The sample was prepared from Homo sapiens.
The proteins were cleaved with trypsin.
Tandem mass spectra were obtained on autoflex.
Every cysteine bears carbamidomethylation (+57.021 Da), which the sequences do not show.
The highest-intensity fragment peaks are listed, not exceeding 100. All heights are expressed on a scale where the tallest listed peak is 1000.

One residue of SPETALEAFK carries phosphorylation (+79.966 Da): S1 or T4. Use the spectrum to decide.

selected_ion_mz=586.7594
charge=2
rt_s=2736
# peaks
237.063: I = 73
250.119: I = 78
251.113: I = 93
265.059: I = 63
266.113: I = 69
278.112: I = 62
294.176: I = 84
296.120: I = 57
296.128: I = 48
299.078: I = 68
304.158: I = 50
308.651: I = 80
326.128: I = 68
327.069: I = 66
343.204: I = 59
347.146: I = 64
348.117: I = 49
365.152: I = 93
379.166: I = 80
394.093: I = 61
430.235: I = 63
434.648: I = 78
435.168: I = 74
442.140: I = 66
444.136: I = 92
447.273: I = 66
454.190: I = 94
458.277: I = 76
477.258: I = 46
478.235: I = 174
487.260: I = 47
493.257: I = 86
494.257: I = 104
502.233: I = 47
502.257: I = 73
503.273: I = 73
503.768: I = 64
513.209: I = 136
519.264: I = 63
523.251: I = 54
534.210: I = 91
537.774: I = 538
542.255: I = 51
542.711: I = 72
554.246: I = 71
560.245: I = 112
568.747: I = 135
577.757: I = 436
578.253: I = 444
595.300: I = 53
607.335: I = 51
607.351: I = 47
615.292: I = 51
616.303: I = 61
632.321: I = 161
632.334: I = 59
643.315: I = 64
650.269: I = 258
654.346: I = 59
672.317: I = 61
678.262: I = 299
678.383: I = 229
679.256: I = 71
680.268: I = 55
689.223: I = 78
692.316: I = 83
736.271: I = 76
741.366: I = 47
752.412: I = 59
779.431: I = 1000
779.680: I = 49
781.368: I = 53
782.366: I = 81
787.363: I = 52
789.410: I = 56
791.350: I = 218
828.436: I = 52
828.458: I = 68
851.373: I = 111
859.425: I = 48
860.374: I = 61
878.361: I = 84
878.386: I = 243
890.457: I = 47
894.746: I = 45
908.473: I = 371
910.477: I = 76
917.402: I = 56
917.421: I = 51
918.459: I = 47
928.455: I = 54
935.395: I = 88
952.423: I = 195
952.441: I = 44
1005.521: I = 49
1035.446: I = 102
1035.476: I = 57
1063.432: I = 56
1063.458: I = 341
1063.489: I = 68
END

ion(s): y9^2+ at 503.273, y7 at 779.431 and y8 at 908.473 | fits: S1 | does not fit: T4. The site turns out to be S1: S[+79.9663]PETALEAFK.

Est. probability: 0.99
Peaks accounted for: y2 294.176, y4 494.257, y5 607.351, y6 678.383, y7 779.431, y8 908.473, y9 1005.521, y9^2+ 503.273, b2 265.059, b6 679.256, y8-H2O 890.457, b3-H3PO4 296.128, b8-H3PO4 781.368, b9-H3PO4 928.455, a2 237.063, precursor-H3PO4^2+ 537.774, precursor-H2O^2+ 577.757, precursor-NH3^2+ 578.253